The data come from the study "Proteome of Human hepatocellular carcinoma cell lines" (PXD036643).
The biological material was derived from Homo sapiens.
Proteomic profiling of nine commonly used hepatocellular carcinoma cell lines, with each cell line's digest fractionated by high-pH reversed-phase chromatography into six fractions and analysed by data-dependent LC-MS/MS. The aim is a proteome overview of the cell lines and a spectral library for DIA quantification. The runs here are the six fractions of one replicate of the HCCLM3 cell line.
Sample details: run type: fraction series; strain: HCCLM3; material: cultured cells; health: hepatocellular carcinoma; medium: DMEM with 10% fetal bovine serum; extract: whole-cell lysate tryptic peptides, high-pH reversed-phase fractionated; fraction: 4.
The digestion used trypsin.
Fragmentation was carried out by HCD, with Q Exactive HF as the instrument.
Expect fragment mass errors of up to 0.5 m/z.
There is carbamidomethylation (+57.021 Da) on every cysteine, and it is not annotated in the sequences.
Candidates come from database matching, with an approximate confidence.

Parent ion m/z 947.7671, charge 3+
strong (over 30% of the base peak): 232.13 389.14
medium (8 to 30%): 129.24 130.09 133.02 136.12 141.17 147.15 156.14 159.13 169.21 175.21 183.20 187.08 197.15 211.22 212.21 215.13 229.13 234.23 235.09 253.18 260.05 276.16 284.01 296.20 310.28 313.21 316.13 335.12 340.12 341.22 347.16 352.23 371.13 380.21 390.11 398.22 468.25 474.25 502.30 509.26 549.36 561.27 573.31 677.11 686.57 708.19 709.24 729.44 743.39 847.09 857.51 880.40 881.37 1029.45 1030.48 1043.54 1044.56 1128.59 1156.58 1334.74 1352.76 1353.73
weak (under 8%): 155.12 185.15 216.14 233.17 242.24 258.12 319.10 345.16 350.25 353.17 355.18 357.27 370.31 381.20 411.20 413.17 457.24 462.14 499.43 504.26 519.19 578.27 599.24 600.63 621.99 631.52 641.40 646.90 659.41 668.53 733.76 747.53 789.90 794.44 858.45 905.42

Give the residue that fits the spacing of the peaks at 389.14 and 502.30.
The gap equals 113.16 and corresponds to leucine or isoleucine (L/I), which has a residue mass of 113.08.

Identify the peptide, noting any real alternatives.
* CVELDCWEGPGGEPVIYHGHTLTSK (99%)

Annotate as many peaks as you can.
{"133.02": "a1", "136.12": "Y immonium", "147.15": "y1", "159.13": "W immonium", "232.13": "a2", "234.23": "y2", "260.05": "b2", "335.12": "y3", "371.13": "b3-H2O", "389.14": "b3", "390.11": "b3+i", "474.25": "a4", "502.30": "b4", "549.36": "y5", "599.24": "b5-H2O", "677.11": "y12^2", "743.39": "y7", "847.09": "y16^2", "880.40": "y8", "881.37": "y8+i", "1043.54": "y9", "1044.56": "y9+i", "1156.58": "y10", "1334.74": "y12-H2O", "1352.76": "y12", "1353.73": "y12+i"}